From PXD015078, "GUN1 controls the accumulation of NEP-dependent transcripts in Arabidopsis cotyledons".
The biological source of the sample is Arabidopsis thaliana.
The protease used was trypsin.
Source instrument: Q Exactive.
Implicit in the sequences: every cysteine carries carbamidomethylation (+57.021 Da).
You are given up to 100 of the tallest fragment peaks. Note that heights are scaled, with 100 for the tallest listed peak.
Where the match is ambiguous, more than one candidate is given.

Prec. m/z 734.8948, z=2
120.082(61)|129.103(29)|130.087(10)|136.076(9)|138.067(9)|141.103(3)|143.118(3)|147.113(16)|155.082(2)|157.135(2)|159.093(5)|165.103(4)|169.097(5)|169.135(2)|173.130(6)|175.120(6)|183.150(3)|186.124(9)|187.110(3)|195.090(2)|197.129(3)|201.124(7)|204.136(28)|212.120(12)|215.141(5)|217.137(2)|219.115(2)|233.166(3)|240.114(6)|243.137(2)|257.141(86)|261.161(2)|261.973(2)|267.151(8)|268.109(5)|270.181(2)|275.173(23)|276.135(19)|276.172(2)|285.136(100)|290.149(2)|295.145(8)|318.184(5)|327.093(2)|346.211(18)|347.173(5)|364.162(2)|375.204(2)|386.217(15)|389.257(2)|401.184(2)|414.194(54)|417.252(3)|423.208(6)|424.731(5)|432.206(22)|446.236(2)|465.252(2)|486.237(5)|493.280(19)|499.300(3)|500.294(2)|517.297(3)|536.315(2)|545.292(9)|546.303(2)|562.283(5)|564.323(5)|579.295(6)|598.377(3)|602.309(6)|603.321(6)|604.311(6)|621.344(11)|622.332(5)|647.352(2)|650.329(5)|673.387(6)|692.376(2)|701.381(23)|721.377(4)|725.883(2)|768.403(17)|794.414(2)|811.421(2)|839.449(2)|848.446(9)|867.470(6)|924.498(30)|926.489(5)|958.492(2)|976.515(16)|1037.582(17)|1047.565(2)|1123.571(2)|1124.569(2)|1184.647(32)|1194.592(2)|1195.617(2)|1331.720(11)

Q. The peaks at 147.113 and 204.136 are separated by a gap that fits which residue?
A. Gap: 57.023 | Match: glycine (G) | Residue mass: 57.021

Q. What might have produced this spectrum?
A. HFFIGVFQFAAGK
Reliability: near certain
Competing matches: none in contention

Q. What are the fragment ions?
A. y1 (147.11); y2 (204.14); y3 (275.17); y4 (346.21); y5 (493.28); y6 (621.34); y7 (768.40); y8 (867.47); y9 (924.50); y10 (1037.58); y11 (1184.65); y12 (1331.72); b2 (285.14); b3 (432.21); b4 (545.29); b5 (602.31); b6 (701.38); b7 (848.45); b7^2 (424.73); b8 (976.52); b9 (1123.57); b9^2 (562.28); b10 (1194.59); y1-18 (129.10); y1-17 (130.09); y2-18 (186.12); y2-17 (187.11); y6-17 (604.31); b3-18 (414.19); b8-18 (958.49); a2 (257.14); a4 (517.30); a6 (673.39); precursor-18^2 (725.88); internal-FA (219.12); internal-FI-28 (233.17); internal-FI (261.16); internal-FF-28 (267.15); internal-IGV (270.18); internal-FQ (276.14); internal-FAA (290.15); internal-FF (295.15); internal-FIG (318.18); internal-QFA (347.17); internal-VFQ (375.20); internal-FIGV (417.25); internal-FQF (423.21); internal-FFIG (465.25); imm(F) (120.08); b9 isotope (1124.57)